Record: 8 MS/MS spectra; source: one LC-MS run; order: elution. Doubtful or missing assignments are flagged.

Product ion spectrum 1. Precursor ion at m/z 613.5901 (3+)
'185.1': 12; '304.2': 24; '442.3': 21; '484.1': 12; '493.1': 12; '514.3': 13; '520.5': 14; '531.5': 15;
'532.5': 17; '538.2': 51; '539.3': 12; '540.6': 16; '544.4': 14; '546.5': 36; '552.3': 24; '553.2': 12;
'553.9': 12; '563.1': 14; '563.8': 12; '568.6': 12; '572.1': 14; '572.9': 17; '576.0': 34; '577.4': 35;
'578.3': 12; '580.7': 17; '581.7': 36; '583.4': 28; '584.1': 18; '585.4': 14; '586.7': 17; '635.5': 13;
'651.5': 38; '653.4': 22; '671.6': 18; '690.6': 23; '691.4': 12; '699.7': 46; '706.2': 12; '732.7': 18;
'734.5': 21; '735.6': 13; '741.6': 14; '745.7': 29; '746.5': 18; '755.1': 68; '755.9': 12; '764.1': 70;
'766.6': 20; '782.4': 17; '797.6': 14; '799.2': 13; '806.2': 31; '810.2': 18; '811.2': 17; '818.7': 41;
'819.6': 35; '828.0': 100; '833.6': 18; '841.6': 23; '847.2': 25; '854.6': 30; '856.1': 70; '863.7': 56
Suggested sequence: unidentified

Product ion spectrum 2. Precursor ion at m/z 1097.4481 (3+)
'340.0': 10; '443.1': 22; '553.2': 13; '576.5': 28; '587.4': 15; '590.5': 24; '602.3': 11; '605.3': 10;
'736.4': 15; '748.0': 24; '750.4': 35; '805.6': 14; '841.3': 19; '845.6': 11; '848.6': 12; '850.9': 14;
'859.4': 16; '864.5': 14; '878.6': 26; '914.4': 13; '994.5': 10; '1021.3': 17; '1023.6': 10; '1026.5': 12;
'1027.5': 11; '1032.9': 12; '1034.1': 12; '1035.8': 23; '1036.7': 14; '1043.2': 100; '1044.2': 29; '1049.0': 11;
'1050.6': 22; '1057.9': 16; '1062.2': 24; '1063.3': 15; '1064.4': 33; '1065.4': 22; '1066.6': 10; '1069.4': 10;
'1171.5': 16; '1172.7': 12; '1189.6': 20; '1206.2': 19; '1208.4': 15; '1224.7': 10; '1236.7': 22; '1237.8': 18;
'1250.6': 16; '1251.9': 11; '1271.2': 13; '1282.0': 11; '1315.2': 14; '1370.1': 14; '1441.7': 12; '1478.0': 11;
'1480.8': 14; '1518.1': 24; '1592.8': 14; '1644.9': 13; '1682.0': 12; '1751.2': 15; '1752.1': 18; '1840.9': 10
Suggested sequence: QQSTC[Carbamidomethyl]KETGWPFC[Carbamidomethyl]ADEDWGEKC[Propionamide]PSGC[Carbamidomethyl]R
Estimated probability: 75%
Close rivals: other (confidence 25%)
Peak identities: y(5) 576.5, b(5)-H2O 587.4, b(5) 605.3, y(12)^2 748.0, y(6) 750.4, y(13)^2 805.6, y(14)^2 or b(14)^2 841.3, y(7) 878.6, y(16)^2 994.5, b(17)^2 1021.3, y(17)^2 1043.2, y(9) 1064.4, y(9) 13C 1065.4, b(10)-NH3 1189.6, y(10) 1250.6, y(25)^2 1518.1, y(15) 1840.9

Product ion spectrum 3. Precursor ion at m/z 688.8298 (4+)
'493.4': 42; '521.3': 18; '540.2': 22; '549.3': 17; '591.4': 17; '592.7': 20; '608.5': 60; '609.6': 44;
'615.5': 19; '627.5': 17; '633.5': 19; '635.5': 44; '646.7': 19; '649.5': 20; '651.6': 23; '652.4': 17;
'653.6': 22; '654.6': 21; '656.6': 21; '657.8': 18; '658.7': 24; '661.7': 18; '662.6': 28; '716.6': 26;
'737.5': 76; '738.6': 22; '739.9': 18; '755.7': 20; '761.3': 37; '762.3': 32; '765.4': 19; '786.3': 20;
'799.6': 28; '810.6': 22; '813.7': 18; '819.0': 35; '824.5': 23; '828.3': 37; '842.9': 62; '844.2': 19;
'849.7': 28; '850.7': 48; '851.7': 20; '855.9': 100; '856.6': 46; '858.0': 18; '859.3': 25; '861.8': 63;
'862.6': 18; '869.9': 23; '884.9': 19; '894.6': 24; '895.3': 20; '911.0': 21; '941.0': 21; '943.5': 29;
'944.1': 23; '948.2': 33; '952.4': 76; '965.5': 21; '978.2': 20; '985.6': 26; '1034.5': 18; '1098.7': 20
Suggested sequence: AVEEKIEWLESHQDADIEDFKAK, carrying a sodium ion in place of a proton (+21.982 Da) at an undetermined site
Estimated probability: 90%
Peak identities: y(4) 493.4, y(5)-NH3 591.4, y(5) 608.5, y(6) 737.5, y(6) 13C 738.6, b(7) 799.6, y(14)^2 828.3, y(7) 850.7, y(7) 13C 851.7, y(21)^3 861.8, b(15)^2 or y(22)^3 894.6, b(16)^2 952.4, y(8) 965.5, b(8) 985.6, y(18)^2 or b(9) 1098.7

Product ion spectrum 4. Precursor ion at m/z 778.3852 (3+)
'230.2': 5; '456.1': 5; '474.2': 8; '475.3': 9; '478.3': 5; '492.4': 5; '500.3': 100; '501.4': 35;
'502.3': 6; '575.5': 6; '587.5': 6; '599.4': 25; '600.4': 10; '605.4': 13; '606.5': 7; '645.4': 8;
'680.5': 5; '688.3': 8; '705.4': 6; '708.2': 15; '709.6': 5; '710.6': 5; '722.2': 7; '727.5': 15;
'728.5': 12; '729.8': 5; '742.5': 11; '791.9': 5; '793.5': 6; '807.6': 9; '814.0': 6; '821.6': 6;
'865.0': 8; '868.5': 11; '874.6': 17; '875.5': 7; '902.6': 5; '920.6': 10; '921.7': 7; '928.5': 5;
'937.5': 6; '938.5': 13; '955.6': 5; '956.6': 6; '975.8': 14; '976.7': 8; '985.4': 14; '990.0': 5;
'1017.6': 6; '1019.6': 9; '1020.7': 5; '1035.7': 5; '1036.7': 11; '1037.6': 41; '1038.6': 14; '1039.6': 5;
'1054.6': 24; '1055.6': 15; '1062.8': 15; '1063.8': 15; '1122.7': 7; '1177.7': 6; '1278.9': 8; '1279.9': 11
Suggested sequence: none found

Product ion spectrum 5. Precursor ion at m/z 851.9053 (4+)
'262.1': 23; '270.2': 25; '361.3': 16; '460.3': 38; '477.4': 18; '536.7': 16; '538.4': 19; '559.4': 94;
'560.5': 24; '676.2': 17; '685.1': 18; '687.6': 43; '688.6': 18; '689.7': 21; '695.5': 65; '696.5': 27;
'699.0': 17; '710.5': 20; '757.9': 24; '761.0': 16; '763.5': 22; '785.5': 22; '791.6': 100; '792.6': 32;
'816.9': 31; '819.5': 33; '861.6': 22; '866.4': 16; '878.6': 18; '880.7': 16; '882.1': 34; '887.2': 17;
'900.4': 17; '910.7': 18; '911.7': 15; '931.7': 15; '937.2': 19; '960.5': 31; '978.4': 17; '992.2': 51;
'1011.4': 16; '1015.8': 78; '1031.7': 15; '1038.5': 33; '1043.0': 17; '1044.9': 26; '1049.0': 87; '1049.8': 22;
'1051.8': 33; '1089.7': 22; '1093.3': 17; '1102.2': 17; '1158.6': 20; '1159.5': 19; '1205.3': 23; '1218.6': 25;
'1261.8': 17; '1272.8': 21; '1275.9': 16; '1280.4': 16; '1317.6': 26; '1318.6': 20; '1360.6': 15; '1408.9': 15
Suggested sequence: TC[Carbamidomethyl]VADESHAGC[Propionamide]DKSLHTLFGDELC[Carbamidomethyl]KVATLR
Estimated probability: 65%
Close rivals: other (confidence 35%)
Peak identities: b(2) 262.1, y(2)-H2O 270.2, b(3) 361.3, y(4) 460.3, y(5) 559.4, y(5) 13C 560.5, y(6) 687.6, y(6) 13C 688.6, y(15)^2 880.7, b(8) 900.4, y(24)^3 910.7, y(16)^2 937.2, y(8) 960.5, y(26)^3 992.2, y(27)^3 1015.8, y(18)^2 1044.9, y(9) 1089.7, y(19)-H2O^2 1093.3, y(19)^2 or y(29)^3 1102.2, b(21)^2 1158.6, y(11) 1261.8, b(12) 1317.6, b(12) 13C 1318.6, y(12) 1408.9

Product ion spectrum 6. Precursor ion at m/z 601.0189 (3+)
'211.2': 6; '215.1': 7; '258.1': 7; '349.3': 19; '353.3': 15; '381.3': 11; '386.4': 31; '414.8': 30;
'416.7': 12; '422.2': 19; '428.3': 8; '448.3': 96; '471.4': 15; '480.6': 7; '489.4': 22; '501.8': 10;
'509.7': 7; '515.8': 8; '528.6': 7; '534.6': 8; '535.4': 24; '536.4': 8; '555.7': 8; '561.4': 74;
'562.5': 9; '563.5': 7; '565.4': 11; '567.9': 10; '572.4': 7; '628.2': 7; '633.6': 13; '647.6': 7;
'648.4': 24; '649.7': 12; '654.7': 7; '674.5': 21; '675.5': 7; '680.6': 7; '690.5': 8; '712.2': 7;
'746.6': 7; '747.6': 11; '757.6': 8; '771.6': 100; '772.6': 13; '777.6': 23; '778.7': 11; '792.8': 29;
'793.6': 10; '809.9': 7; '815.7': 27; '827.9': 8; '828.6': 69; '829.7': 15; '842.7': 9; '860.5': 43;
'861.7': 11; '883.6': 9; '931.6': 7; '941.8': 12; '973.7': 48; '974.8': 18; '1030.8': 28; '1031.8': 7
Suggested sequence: VKDLFSGLIGPLIVC[Propionamide]R
Estimated probability: 70%
Close rivals: other (confidence 30%)
Peak identities: b(2)-NH3 211.2, y(2) 349.3, y(6)^2 386.4, y(7)^2 414.8, y(3) 448.3, y(8)^2 471.4, b(10)^2 515.8, y(4) 561.4, y(4) 13C 562.5, y(5) 674.5, y(5) 13C 675.5, b(6) 690.5, b(7) 747.6, y(6) 771.6, y(6) 13C 772.6, y(7) 828.6, y(7) 13C 829.7, b(8) 860.5, y(8) 941.8, b(9) 973.7, b(9) 13C 974.8, b(10) 1030.8, b(10) 13C 1031.8

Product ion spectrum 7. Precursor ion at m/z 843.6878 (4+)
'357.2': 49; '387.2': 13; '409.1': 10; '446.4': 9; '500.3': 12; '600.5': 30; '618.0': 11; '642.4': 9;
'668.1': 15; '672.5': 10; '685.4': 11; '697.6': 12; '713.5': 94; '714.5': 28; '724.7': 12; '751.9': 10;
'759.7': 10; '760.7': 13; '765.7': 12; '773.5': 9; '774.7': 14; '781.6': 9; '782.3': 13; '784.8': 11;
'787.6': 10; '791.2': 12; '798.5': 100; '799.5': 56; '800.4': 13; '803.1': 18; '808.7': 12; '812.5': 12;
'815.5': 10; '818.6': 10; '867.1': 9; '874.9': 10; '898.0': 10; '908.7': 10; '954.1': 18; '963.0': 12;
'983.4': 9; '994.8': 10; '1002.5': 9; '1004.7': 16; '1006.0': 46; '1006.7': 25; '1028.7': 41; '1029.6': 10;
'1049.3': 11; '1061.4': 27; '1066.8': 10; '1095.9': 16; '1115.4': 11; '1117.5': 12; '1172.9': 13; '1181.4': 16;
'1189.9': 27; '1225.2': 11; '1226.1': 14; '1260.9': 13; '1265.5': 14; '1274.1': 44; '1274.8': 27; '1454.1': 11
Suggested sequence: no confident match

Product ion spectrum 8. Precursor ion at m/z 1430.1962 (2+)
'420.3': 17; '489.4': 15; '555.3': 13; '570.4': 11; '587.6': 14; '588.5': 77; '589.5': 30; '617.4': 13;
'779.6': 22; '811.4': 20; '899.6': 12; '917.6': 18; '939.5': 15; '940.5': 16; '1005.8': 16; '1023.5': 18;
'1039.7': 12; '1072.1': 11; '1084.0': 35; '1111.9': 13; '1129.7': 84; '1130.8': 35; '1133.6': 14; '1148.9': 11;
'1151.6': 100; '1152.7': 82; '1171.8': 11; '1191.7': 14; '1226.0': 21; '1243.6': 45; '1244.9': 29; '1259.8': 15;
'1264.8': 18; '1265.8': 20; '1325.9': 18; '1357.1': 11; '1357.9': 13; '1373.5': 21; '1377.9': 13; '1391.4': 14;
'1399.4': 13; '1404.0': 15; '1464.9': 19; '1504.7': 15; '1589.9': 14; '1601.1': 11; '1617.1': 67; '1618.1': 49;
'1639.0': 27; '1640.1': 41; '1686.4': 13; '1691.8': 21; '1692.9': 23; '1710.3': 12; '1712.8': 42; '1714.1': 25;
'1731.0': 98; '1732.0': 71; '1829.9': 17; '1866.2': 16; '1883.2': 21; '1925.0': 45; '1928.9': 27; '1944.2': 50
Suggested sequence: EVFAPSSIFQDNFLIPDISEPGTWK with a sodium ion in place of a proton (+21.982 Da); the site is not settled
Estimated probability: 40%
Close rivals: other (confidence 60%)
Peak identities: y(5)-H2O 570.4, y(5) 588.5, y(5) 13C 589.5, y(8)-H2O 899.6, y(8) 917.6, y(10) 1129.7, y(10) 13C 1130.8, b(11) 1243.6, b(12) 1357.9, b(13) 1504.7, y(14) 1617.1, y(14) 13C 1618.1, b(15) 1731.0, y(15) 1732.0

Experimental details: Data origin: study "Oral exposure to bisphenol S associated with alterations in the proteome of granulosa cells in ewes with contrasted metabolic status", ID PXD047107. Species of origin: Ovis aries. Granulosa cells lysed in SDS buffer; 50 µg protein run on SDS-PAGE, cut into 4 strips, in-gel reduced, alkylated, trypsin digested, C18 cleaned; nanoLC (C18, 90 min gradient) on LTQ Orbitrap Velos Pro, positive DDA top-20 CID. Conditions of this sample: strain: Ile-de-France; material: granulosa cells from preovulatory follicles; fraction: gel band 1. The peptides come from proteins digested with trypsin. Data were collected on LTQ Orbitrap Velos. The fragment scans are low resolution (about ±0.5 m/z).